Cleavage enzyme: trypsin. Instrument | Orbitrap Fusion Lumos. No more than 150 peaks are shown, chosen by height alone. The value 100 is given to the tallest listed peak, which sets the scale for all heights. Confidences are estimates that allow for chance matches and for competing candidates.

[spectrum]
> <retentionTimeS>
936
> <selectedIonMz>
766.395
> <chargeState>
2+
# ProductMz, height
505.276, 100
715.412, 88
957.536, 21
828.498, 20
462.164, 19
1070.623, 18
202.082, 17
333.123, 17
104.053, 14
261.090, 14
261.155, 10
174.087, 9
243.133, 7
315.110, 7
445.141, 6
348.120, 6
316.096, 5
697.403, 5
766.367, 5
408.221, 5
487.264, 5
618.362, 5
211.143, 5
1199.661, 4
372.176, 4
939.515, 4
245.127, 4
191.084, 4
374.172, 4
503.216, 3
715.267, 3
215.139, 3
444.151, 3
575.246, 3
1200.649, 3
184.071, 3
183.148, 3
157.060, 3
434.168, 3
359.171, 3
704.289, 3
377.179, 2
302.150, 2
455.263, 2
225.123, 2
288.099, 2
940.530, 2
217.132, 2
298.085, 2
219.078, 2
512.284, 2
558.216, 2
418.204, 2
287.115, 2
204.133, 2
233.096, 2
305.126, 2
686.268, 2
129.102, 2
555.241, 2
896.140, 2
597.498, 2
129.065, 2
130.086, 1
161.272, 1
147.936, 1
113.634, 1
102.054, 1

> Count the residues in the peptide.
Number of residues: 14.

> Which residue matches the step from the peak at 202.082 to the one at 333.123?
The separation is 131.041, consistent with methionine (M) at residue mass 131.040.

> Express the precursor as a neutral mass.
(m/z − 1.00728) × 2 = 1530.775 Da.

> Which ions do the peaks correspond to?
204.133 = y2; 261.155 = y3; 408.221 = y4; 505.276 = y5; 618.362 = y6; 715.412 = y7; 828.498 = y8; 957.536 = y9; 1070.623 = y10; 1199.661 = y11; 202.082 = b2; 333.123 = b3; 462.164 = b4; 575.246 = b5; 704.289 = b6; 129.102 = y1-H2O; 130.086 = y1-NH3; 939.515 = y9-H2O; 184.071 = b2-H2O; 315.110 = b3-H2O; 316.096 = b3-NH3; 444.151 = b4-H2O; 445.141 = b4-NH3; 558.216 = b5-NH3; 174.087 = a2; 305.126 = a3; 434.168 = a4; 183.148 = internal-IP-CO; 191.084 = internal-SM-CO; 211.143 = internal-IP; 215.139 = internal-EI-CO; 217.132 = internal-PF-CO; 219.078 = internal-SM; 225.123 = internal-EI-H2O; 233.096 = internal-ME-CO; 243.133 = internal-EI; 245.127 = internal-PF; 261.090 = internal-ME; 302.150 = internal-PFG; 348.120 = internal-SME; 359.171 = internal-PFGG; 372.176 = internal-EIE; 374.172 = internal-MEI; 455.263 = internal-PLPF; 503.216 = internal-MEIE; 512.284 = internal-PLPFG; 102.054 = imm E; 104.053 = imm M

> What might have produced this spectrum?
1. NSMEIEIPLPFGGK - 99%

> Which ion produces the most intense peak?
It is y5 at m/z 505.276: the last 5 residues (PFGGK), charge 1+.